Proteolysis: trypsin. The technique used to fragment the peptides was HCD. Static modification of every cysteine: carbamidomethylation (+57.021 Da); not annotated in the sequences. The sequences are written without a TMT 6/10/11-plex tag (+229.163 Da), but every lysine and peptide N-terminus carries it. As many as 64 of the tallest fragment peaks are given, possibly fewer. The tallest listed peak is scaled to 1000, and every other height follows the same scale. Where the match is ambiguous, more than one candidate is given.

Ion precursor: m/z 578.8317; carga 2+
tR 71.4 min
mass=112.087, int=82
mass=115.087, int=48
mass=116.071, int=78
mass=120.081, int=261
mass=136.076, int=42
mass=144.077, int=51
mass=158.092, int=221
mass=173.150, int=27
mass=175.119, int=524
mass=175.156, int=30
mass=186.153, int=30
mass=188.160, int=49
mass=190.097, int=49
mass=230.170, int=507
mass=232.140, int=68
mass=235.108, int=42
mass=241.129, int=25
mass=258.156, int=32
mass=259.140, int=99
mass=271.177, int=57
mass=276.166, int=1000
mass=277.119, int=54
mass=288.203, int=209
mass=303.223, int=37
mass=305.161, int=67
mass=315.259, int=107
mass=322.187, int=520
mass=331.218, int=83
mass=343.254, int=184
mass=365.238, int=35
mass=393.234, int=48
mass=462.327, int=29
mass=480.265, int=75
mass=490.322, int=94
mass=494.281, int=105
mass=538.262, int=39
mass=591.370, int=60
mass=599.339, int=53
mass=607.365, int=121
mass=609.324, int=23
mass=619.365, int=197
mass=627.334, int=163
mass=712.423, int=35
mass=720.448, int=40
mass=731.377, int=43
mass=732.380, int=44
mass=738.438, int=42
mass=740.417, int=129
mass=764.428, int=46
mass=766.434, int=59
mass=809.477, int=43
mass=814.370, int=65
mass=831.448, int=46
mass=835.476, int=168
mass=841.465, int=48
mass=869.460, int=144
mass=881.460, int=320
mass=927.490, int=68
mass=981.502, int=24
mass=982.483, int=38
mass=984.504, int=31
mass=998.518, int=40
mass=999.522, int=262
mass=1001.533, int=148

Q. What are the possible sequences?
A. YSFLELR, firm

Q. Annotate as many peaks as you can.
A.
175.119 y1
230.170 tag ion
120.081 imm F
158.092 y1-NH3
288.203 y2
627.334 b3
869.460 b5
740.417 b4
112.087 imm R-NH3
480.265 b2
271.177 y2-NH3
599.339 a3
841.465 a5
393.234 b1
764.428 y6
136.076 imm Y
712.423 a4
365.238 a1
609.324 b3-H2O

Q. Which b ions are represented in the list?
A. b1, b2, b3, b4 and b5.

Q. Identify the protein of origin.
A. EF-hand calcium-binding domain-containing protein 14 (EFCAB14, O75071), residues 484 to 490.